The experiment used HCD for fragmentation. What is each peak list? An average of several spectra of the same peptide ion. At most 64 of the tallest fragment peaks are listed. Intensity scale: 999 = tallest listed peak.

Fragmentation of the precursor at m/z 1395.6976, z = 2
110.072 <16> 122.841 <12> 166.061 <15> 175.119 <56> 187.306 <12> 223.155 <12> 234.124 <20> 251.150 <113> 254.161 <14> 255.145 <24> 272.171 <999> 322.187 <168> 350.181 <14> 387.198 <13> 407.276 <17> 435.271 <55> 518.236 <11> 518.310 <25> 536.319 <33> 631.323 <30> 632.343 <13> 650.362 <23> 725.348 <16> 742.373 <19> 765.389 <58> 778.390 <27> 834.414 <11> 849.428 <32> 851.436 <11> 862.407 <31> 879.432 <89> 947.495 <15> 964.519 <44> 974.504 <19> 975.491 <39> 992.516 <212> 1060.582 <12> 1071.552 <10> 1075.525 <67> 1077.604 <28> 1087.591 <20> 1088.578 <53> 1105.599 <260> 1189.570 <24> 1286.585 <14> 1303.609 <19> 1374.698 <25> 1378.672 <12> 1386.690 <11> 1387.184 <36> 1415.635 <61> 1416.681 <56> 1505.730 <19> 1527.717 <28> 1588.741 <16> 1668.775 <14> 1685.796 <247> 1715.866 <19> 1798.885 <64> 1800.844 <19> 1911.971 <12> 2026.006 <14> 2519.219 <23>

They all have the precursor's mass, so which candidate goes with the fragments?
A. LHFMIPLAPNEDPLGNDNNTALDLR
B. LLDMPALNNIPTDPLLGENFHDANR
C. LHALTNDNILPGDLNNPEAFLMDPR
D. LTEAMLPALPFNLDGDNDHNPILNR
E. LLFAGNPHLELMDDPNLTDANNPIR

C

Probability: 0.99
Fragment annotation: 175.119 y1; 272.171 y2; 387.198 y3; 518.236 y4; 631.323 y5; 778.390 y6; 849.428 y7; 1075.525 y9; 1189.570 y10; 1303.609 y11; 1416.681 y12; 1588.741 y14; 1685.796 y15; 1798.885 y16; 1911.971 y17; 2026.006 y18; 251.150 b2; 322.187 b3; 435.271 b4; 536.319 b5; 650.362 b6; 765.389 b7; 879.432 b8; 992.516 b9; 1105.599 b10; 1374.698 b13; 1715.866 b16; 2519.219 b23; 254.161 y2-H2O; 255.145 y2-NH3; 1286.585 y11-NH3; 1668.775 y15-NH3; 518.310 b5-H2O; 862.407 b8-NH3; 974.504 b9-H2O; 975.491 b9-NH3; 1087.591 b10-H2O; 1088.578 b10-NH3; 223.155 a2; 407.276 a4; 851.436 a8; 964.519 a9; 1077.604 a10; 1386.690 p-H2O²⁺; 1387.184 p-NH3²⁺; 110.072 immonium H